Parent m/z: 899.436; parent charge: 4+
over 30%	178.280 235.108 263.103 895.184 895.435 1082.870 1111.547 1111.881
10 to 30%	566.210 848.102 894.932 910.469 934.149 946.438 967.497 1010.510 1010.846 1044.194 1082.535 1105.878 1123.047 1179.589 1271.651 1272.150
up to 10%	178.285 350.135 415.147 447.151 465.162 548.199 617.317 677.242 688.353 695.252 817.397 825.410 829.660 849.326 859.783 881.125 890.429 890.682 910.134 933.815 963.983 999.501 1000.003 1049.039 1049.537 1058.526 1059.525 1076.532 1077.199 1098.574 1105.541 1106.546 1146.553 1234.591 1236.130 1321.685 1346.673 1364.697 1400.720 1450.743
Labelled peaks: 235.11 = a2, 263.10 = b2, 350.14 = b3, 447.15 = b4-H2O, 465.16 = b4, 548.20 = b5-H2O, 566.21 = b5, 617.32 = y5, 677.24 = b6-H2O, 688.35 = y6, 695.25 = b6, 817.40 = y7, 848.10 = y22+++, 849.33 = b8-H2O, 881.13 = y23+++, 894.93 = parent-H2O++++, 895.18 = parent-NH3++++, 895.44 = parent-NH3++++ M+1, 910.13 = y24+++, 910.47 = y24+++ M+1, 933.82 = y25+++, 934.15 = y25+++ M+1, 946.44 = y8, 967.50 = y26+++, 1010.51 = y27+++, 1010.85 = y27+++ M+1, 1044.19 = y28+++, 1058.53 = y18++, 1059.53 = y9, 1082.54 = y29+++, 1082.87 = y29+++ M+1, 1111.55 = y30+++, 1111.88 = y30+++ M+1, 1123.05 = y19++, 1146.55 = y10, 1179.59 = y20++, 1236.13 = y21++, 1271.65 = y22++, 1272.15 = y22++ M+1, 1346.67 = y12, 1364.70 = y24++, 1450.74 = y26++
First choice: DFSDTETASVALIENLQREELSSIEEAHAYAR
Certainty: almost certain, 99%
Modifications: none | Monoisotopic mass: 3593.7122 Da | Share of listed intensity explained: 80%

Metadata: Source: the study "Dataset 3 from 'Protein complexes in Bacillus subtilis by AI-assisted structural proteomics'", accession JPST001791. This one is from Bacillus subtilis subsp. subtilis str. 168. Sample conditions: strain: 168; material: cells, soluble proteome; treatment: in-cell crosslinking with DSSO; extract: crosslinked peptides enriched by cation exchange and size exclusion chromatography. The peptides come from proteins digested with trypsin. Mass spectrometer: Orbitrap Fusion Lumos.